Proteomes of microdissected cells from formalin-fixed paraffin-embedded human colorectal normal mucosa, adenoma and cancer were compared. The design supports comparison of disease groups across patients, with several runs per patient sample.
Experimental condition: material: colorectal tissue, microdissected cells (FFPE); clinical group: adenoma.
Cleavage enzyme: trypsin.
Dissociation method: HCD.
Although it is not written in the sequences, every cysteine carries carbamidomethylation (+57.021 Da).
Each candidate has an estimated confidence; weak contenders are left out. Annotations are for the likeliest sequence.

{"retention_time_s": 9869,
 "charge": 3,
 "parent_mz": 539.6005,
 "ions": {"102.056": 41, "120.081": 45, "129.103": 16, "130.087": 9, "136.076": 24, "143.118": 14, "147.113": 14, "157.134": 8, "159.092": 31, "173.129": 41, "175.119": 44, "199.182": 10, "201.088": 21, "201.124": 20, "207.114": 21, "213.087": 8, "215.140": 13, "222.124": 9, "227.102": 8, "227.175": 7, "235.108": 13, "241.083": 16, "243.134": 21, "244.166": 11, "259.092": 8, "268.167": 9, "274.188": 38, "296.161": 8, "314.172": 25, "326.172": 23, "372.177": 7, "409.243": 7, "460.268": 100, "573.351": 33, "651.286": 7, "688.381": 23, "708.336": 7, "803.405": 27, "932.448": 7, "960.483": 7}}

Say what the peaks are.
175.119: y1 +R
274.188: y2 +V
460.268: y3 +W
573.351: y4 +L
688.381: y5 +D
803.405: y6 +D
932.448: y7 +E
201.088: b2 +EA
314.172: b3 +I
222.124: y3-NH3 2+
296.161: b3-H2O
409.243: b4-H2O
102.056: a1
199.182: internal IL-CO
215.140: internal LE-CO
227.175: internal IL
241.083: internal EE-H2O
243.134: internal LE
259.092: internal EE
372.177: internal LEE
159.092: immonium W

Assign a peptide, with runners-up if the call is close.
EAILEEEDDLWVR
Certainty: near certain
Could also be: n/a

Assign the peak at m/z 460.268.
That peak, m/z 460.268, is y3: the last 3 residues (WVR), charge 1+.

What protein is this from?
Syntaxin-binding protein 3 (STXBP3, O00186), residues 279 to 291.

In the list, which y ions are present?
y1, y2, y3, y4, y5, y6 and y7.

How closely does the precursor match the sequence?
The m/z should be 539.5983 in theory, so the error is +4.1 ppm.